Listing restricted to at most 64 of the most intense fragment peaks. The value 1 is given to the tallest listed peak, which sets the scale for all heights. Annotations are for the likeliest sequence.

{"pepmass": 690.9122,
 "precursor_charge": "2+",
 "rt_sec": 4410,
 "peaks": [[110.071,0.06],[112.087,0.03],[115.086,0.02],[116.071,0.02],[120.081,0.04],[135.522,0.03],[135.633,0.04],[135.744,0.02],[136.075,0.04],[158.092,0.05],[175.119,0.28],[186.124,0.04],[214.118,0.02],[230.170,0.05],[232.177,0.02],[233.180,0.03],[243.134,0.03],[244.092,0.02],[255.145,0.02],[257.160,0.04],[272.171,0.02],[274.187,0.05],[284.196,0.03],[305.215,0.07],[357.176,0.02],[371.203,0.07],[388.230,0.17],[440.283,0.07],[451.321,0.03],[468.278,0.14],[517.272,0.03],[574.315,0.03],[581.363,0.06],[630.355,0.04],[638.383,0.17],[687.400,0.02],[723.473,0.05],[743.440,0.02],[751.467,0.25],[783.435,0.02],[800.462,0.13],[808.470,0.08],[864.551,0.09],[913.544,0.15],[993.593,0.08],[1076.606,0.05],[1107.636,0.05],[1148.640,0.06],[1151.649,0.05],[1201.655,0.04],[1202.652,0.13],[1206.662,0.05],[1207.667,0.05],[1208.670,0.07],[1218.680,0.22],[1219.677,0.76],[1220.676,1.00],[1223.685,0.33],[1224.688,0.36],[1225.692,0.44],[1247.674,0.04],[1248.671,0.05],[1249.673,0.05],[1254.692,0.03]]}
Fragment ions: y1 at 175.119; y2 at 274.187; y3 at 388.230; y4 at 517.272; y5 at 630.355; y6 at 743.440; y7 at 800.462; y8 at 913.544; b1 at 468.278; b2 at 581.363; b3 at 638.383; b4 at 751.467; b5 at 864.551; b6 at 993.593; b7 at 1107.636; y1-NH3 at 158.092; y2-NH3 at 257.160; y3-NH3 at 371.203; y7-NH3 at 783.435; a1 at 440.283; a4 at 723.473; internal LGL at 284.196; internal LEN at 357.176; R-NH3 immonium at 112.087; Y immonium at 136.075; whole tag at 305.215
Call: (tmtpro)-YLGLLENVR
Confidence: near certain, 99%
Modified residues: a TMTpro tag on the N-terminus; Formula: C57[13C]7H106N14[15N]2O17; Theoretical neutral mass: 1379.8097 Da; Mass error: +0.1 ppm; Bond coverage: 8 of 8; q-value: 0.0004; Order taken from the database: none

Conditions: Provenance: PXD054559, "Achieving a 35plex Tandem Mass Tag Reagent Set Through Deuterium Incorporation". This sample is of Homo sapiens origin. The sample: material: cells. Protein cleavage by trypsin. Precursors were fragmented using HCD.